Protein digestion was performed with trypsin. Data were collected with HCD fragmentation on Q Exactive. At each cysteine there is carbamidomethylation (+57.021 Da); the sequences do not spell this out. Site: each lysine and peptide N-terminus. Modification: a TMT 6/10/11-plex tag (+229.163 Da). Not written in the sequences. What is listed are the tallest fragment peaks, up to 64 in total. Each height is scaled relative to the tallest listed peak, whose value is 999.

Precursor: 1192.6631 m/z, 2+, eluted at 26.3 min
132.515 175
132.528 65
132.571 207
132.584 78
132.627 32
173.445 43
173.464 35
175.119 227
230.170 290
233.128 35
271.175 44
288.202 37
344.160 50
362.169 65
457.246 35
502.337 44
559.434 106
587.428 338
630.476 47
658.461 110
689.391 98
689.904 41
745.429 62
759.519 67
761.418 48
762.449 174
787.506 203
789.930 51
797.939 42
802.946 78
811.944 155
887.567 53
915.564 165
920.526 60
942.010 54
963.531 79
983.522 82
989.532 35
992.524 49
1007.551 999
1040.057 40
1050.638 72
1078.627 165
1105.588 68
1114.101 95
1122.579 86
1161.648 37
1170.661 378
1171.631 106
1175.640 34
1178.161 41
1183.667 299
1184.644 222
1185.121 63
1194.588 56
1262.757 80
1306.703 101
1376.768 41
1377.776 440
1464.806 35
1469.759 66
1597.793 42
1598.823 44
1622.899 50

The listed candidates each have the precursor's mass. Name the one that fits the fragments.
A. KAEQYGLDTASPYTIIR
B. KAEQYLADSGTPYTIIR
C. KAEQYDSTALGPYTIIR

B, which is KAEQYLADSGTPYTIIR. The b and y ion matches total 19 for A, 21 for B and 17 for C.

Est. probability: 99%
Fragment matches: 1007.551 is y9 | 1377.776 is b8 | 587.428 is b1 | 1183.667 is prec-H2O(2+) | 230.170 is tag ion | 175.119 is y1 | 787.506 is b3 | 762.449 is y6 | 1078.627 is b5 | 915.564 is b4 | 811.944 is b11(2+) | 658.461 is b2 | 559.434 is a1 | 1306.703 is y12 | 689.391 is b8(2+) | 1122.579 is y10 | 983.522 is b14-H2O(2+) | 1262.757 is b7 | 1050.638 is a5 | 759.519 is a3 | 1469.759 is y13 | 362.169 is internal TPY | 745.429 is y6-NH3 | 920.526 is y8 | 887.567 is a4 | 344.160 is internal TPY-H2O | 992.524 is b14(2+) | 761.418 is b10(2+) | 630.476 is a2 | 502.337 is y4 | 271.175 is y2-NH3 | 1040.057 is b15-H2O(2+) | 288.202 is y2 | 1464.806 is b9 | 989.532 is y9-H2O